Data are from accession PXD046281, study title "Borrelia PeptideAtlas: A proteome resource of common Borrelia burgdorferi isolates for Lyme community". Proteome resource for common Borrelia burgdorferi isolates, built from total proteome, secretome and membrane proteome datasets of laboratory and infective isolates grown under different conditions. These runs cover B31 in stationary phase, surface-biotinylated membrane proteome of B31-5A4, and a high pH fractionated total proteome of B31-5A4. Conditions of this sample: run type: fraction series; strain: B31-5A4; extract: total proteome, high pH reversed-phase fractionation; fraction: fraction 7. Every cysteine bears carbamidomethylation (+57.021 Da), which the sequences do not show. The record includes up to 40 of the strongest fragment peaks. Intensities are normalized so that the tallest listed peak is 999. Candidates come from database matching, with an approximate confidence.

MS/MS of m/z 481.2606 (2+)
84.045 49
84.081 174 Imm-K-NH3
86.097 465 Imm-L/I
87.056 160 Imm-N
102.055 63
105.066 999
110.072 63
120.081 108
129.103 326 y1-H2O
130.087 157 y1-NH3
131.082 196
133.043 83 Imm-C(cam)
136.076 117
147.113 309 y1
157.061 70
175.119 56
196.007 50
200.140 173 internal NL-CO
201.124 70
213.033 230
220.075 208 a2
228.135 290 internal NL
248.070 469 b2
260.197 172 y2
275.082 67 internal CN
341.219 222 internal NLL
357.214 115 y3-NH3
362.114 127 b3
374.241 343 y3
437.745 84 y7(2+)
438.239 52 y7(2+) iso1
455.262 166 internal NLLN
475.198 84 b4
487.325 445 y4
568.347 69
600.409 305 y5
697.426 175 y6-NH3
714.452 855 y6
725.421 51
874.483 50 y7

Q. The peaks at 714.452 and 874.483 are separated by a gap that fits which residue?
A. The step is 160.031; cysteine (C) with carbamidomethylation has residue mass 160.031 and matches it.

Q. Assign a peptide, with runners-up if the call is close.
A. SCNLLNIK (secure, 99%)